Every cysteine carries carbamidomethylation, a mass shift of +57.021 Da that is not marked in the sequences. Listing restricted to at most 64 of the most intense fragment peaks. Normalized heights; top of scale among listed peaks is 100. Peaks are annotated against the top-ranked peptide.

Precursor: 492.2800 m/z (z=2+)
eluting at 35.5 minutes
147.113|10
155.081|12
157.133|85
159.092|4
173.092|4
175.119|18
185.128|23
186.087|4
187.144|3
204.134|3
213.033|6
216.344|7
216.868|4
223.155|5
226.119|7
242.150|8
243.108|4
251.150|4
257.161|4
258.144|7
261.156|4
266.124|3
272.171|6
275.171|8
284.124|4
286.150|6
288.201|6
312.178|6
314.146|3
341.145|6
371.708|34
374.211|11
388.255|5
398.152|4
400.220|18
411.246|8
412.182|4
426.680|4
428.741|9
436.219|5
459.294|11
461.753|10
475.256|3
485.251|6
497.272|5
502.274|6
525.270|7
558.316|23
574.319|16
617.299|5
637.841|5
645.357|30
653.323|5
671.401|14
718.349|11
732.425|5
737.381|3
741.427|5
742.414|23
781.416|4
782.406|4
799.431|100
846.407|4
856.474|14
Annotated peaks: 147.113 y1, 275.171 y2, 388.255 y3, 459.294 y4, 574.319 y5, 645.357 y6, 742.414 y7, 371.708 y7²⁺, 799.431 y8, 400.220 y8²⁺, 185.128 b2, 242.150 b3, 525.270 b6, 257.161 y2-H2O, 258.144 y2-NH3, 781.416 y8-H2O, 782.406 y8-NH3, 157.133 a2, 497.272 a6, 155.081 int(GP), 226.119 int(GPA), 284.124 int(PAD), 341.145 int(GPAD)
Peptide call: AIGPADAIQK
Certainty: near certain, 99%
Modified residues: none; Elemental formula: C43H74N12O14; Calculated mass: 982.5447 Da; Mass error: +0.7 ppm; Intensity explained: 62%; Protein's organism: Bos taurus; Observed mass: 982.545 Da; Order not shown by the fragments: A1-I2
Probably co-isolated: TPHCFLTDQGAAR, charge 3, m/z 491.90; its peaks: 175.119 y1, 374.211 y4, 502.274 y5, 617.299 y6, 718.349 y7

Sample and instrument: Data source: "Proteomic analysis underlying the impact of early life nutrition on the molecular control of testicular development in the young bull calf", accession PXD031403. Sample organism: Bos taurus. Sample details: material: testes parenchyma. Digest: trypsin. The mass spectrometer used was Q Exactive, with HCD as the fragmentation method.